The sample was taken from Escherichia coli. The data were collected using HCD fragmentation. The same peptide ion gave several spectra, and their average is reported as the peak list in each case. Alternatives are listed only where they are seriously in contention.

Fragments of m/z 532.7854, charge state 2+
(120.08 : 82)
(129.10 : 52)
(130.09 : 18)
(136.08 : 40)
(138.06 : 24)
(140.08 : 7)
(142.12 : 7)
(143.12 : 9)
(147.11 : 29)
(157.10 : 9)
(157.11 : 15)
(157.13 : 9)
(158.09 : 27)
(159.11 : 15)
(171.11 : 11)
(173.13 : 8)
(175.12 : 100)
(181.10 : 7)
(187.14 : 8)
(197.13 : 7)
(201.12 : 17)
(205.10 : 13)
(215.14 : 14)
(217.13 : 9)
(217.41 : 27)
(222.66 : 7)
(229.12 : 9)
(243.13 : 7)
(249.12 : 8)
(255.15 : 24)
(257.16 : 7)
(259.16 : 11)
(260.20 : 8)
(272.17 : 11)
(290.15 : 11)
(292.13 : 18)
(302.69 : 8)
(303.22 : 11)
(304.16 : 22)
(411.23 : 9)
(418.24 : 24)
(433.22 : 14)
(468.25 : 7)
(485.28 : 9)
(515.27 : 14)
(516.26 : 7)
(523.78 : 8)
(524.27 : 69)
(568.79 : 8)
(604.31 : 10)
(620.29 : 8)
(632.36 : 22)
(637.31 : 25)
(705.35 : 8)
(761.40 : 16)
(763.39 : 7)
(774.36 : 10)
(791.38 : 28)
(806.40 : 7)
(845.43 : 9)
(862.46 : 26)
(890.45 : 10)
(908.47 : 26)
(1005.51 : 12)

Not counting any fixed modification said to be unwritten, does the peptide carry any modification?
No, there is none to report.

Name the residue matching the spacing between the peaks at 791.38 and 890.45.
The spacing of 99.07 matches valine (V), whose residue mass is 99.07.

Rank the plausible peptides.
#1 RFEFGPGVR: very high

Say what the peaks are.
175.12 -> y1; 120.08 -> immonium F; 524.27 -> precursor-NH3^2; 129.10 -> internal-GV-CO; 791.38 -> b7; 158.09 -> y1-NH3; 908.47 -> y8; 862.46 -> a8; 637.31 -> b5; 632.36 -> y6; 761.40 -> y7; 157.11 -> y1-H2O; 433.22 -> b3; 205.10 -> internal-FG; 774.36 -> b7-NH3; 890.45 -> b8; 157.10 -> internal-GV; 485.28 -> y5; 411.23 -> y4-NH3; 620.29 -> b5-NH3; 523.78 -> precursor-H2O^2; 763.39 -> a7; 257.16 -> y2-NH3; 468.25 -> y5-NH3

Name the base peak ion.
Peak m/z 175.12 -> y1: the last residue (R), charge 1+.

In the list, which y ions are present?
y1, y5, y6, y7 and y8.

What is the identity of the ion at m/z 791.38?
Peak m/z 791.38 -> b7: the first 7 residues (RFEFGPG), charge 1+.